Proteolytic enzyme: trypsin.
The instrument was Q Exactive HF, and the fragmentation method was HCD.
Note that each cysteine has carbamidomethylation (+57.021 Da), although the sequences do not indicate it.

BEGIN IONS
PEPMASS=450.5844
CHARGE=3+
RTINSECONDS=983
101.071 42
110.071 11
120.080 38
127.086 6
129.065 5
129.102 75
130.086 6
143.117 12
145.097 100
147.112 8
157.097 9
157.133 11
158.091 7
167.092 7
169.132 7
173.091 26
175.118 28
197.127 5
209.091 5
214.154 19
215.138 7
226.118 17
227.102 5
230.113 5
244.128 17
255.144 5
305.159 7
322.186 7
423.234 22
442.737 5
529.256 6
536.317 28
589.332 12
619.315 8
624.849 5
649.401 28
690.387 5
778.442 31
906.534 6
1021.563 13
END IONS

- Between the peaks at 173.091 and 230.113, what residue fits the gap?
  The match is glycine (G): gap 57.022, residue mass 57.021.

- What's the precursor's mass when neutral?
  It comes to 1348.731 Da, via (m/z − 1.00728) × 3.

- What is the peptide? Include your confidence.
  TAGVDKEILTFR (near certain)

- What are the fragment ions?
  m/z 175.118: y(1)
m/z 322.186: y(2)
m/z 423.234: y(3)
m/z 536.317: y(4)
m/z 649.401: y(5)
m/z 778.442: y(6)
m/z 906.534: y(7)
m/z 1021.563: y(8)
m/z 589.332: y(10)++
m/z 624.849: y(11)++
m/z 173.091: b(2)
m/z 230.113: b(3)
m/z 158.091: y(1)-NH3
m/z 305.159: y(2)-NH3
m/z 145.097: a(2)
m/z 101.071: AG-CO internal
m/z 129.065: AG internal
m/z 129.102: GV-CO internal
m/z 157.097: GV internal
m/z 197.127: LT-H2O internal
m/z 215.138: LT internal
m/z 244.128: DK internal
m/z 120.080: immonium F

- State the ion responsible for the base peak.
  mz=145.097; ion=a(2); description=the first 2 residues (TA), charge 1+, minus CO

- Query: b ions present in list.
  b2 and b3.

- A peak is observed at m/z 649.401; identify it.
  What appears at m/z 649.401 is y(5), namely the last 5 residues (ILTFR), charge 1+.

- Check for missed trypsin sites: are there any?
  Uncut after K6; total 1.